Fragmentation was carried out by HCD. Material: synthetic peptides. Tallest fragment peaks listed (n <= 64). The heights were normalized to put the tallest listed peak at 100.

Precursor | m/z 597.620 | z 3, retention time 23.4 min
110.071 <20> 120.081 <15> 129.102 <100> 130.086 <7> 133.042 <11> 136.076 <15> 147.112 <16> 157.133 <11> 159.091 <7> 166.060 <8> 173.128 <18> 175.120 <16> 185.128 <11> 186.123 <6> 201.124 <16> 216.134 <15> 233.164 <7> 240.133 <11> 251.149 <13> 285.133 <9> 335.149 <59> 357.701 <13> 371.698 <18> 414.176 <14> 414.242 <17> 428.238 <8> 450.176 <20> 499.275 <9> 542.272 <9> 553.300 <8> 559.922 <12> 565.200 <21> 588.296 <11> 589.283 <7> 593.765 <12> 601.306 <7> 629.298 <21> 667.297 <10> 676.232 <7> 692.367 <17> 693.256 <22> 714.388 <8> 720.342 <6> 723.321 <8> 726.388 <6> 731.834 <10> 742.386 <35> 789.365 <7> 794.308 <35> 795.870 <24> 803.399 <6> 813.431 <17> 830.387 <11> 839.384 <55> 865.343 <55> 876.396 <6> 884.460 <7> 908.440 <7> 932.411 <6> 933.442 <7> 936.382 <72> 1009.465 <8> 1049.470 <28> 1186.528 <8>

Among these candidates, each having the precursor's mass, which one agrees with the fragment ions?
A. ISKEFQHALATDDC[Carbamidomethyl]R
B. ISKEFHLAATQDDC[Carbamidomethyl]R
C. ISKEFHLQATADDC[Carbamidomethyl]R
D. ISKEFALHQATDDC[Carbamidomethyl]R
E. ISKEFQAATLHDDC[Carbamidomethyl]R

Pick B, ISKEFHLAATQDDC[Carbamidomethyl]R. Counting the matched b and y ions gives 11 for A, 20 for B, 16 for C, 12 for D and 11 for E.

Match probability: 0.99
Matched peaks: 175.120 (y1 +R); 335.149 (y2 +C[Carbamidomethyl]); 450.176 (y3 +D); 565.200 (y4 +D); 693.256 (y5 +Q); 794.308 (y6 +T); 865.343 (y7 +A); 936.382 (y8 +A); 1049.470 (y9 +L); 1186.528 (y10 +H); 593.765 (y10²⁺); 667.297 (y11²⁺ +F); 731.834 (y12²⁺ +E); 795.870 (y13²⁺ +K); 839.384 (y14²⁺ +S); 559.922 (y14³⁺); 201.124 (b2 +IS); 742.386 (b6); 371.698 (b6²⁺); 428.238 (b7²⁺ +L); 499.275 (b9²⁺ +AA); 676.232 (y5-NH3); 723.321 (y12-NH3²⁺); 830.387 (y14-H2O²⁺); 588.296 (b5-NH3); 720.342 (b13-NH3²⁺); 173.128 (a2); 714.388 (a6); 157.133 (internal-LA-CO); 185.128 (internal-LA); 216.134 (internal-SK); 251.149 (internal-HL); 285.133 (internal-FH); 414.176 (internal-EFH); 542.272 (internal-KEFH); 110.071 (imm(H)); 120.081 (imm(F)); 133.042 (imm(C(cam)))